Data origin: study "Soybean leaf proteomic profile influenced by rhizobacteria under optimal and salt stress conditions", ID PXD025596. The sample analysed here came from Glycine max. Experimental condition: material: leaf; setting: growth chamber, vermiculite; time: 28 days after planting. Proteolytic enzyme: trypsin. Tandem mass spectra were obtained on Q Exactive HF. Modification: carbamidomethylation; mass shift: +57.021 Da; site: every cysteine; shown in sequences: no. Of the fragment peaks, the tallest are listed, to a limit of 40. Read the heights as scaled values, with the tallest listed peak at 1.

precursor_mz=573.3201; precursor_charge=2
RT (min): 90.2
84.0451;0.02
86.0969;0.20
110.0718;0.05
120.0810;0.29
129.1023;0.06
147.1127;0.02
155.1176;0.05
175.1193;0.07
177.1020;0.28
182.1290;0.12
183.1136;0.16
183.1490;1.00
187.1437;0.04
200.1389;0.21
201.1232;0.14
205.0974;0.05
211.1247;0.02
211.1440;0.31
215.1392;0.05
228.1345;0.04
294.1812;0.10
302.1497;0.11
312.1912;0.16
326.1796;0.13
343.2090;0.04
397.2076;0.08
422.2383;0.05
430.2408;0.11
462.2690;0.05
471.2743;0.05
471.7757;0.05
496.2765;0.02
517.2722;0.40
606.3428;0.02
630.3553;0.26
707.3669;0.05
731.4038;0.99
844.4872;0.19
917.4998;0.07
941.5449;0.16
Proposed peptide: GFPITISSPAR
How sure: very strong, 99%
Modified residues: none
Elemental formula: C52H84N14O15
Error: +1.4 ppm
Explained intensity: 86%
Backbone bonds with an ion: 8 of 10
Observed mass: 1144.626 Da
What each peak is: 175.1193 (y1); 343.2090 (y3); 430.2408 (y4); 517.2722 (y5); 630.3553 (y6); 731.4038 (y7); 844.4872 (y8); 941.5449 (y9); 471.2743 (y9²⁺); 205.0974 (b2); 302.1497 (b3); 326.1796 (y3-NH3); 462.2690 (y9-H2O²⁺); 177.1020 (a2); 183.1136 (int. IS-H2O); 183.1490 (int. PI-CO); 187.1437 (int. IT-CO); 201.1232 (int. IS); 211.1440 (int. PI); 215.1392 (int. IT); 294.1812 (int. PIT-H2O); 312.1912 (int. PIT); 86.0969 (immonium L/I); 120.0810 (immonium F); 471.7757 (y9²⁺+i)